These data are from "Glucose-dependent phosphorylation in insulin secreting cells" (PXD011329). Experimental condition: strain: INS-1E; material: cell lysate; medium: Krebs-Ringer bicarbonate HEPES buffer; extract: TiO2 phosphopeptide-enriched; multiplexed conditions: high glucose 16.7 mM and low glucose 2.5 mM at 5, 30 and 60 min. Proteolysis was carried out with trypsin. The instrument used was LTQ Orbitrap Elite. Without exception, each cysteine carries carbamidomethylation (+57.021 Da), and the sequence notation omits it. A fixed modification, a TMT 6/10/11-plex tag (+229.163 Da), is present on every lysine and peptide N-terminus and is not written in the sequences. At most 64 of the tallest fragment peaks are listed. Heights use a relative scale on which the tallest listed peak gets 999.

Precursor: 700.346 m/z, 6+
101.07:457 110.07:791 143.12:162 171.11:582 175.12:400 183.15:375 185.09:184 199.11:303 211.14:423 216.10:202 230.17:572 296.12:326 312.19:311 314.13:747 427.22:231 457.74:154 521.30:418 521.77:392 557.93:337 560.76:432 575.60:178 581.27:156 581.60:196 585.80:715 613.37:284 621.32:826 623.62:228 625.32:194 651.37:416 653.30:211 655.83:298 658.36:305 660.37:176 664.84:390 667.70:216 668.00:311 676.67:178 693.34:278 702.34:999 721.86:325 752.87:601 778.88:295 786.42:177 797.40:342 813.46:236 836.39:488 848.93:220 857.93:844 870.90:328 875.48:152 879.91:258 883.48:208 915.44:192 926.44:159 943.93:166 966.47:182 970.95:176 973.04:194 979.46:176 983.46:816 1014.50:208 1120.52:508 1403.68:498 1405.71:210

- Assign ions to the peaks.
  y1 175.12 | y7 797.40 | y8 926.44 | y9 983.46 | y10 1120.52 | y10++ 560.76 | y13 1403.68 | y13++ 702.34 | y14++ 752.87 | y16++ 857.93 | y17++ 915.44 | y19++ 1014.50 | y19+++ 676.67 | b3 521.30 | b4 658.36 | b5 786.42 | b6++ 457.74 | b7++ 521.77 | b8++ 585.80 | b9++ 621.32 | b10++ 664.84 | b11++ 693.34 | b12++ 721.86 | b13++ 778.88 | b14++ 836.39 | b14+++ 557.93 | b15++ 879.91 | b16++ 943.93 | b17++ 979.46 | b17+++ 653.30 | y16-H2O++ 848.93 | b10-H2O++ 655.83 | b15-H2O++ 870.90 | internal AV-CO 143.12 | internal AV 171.11 | internal LP-CO 183.15 | internal PS 185.09 | internal PT 199.11 | internal LP 211.14 | internal SQ 216.10 | internal PTD-H2O 296.12 | internal LPT 312.19 | internal PTD 314.13 | internal LPTD 427.22 | internal PTDPLT 625.32 | imm(Q) 101.07 | imm(H) 110.07 | whole tag 230.17

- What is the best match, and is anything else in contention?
  GPHHQQQQASGGNDSQAVLPTDPLTPSVHGEGATQQHR (secure)

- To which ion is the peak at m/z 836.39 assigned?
  The signal at m/z 836.39 is annotated b14++: the first 14 residues (GPHHQQQQASGGND), charge 2+.

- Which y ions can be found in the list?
  y1, y7, y8, y9, y10, y13, y14, y16, y17 and y19.